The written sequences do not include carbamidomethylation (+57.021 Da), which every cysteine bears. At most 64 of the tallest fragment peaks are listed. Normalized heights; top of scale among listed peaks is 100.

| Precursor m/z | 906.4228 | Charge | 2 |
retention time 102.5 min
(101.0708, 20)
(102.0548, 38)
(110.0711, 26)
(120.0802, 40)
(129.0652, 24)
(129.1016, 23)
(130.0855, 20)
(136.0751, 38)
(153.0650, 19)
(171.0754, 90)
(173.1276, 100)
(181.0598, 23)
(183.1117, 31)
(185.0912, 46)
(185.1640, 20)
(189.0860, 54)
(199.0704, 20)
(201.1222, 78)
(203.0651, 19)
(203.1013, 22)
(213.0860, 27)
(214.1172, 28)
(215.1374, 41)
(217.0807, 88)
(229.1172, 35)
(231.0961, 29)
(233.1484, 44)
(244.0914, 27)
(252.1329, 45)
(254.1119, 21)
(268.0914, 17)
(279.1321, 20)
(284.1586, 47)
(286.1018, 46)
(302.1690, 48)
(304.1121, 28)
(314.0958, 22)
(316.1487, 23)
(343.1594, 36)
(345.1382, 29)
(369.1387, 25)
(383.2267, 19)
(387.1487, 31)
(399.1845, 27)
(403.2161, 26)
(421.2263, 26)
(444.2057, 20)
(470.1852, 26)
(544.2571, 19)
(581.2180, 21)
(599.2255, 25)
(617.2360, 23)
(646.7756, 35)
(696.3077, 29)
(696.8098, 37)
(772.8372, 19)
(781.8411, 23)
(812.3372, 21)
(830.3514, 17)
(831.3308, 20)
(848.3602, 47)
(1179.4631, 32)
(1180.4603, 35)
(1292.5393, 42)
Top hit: TDSTTENVESDIVTSLT
ID confidence: strong, 90%
Molecular formula: C73H122N18O35
Calculated mass: 1810.8320 Da
Marked peaks:
102.0548 y1-18
189.0860 a2
199.0704 b2-18
215.1374 y2-18
217.0807 b2
233.1484 y2
286.1018 b3-18
302.1690 y3-18
304.1121 b3
316.1487 internal-VES
343.1594 internal-ENV
345.1382 internal-TEN
387.1487 b4-18
403.2161 y4-18
421.2263 y4
444.2057 internal-TENV
617.2360 b6-18
830.3514 b8-18
831.3308 b8-17
848.3602 b8
1179.4631 b11
1180.4603 b11 M+1
1292.5393 b12

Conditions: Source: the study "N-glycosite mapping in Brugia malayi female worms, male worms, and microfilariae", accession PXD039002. Taxon: Brugia malayi. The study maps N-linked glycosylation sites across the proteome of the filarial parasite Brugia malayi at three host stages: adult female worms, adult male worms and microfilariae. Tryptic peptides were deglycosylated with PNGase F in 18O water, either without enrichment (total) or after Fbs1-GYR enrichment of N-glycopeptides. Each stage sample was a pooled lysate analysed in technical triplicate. Sample details: material: microfilariae; time: microfilariae; treatment: PNGase F deglycosylation in 18O water; extract: total tryptic peptides (no enrichment). Digest: trypsin. The instrument was Q Exactive, and the fragmentation method was HCD.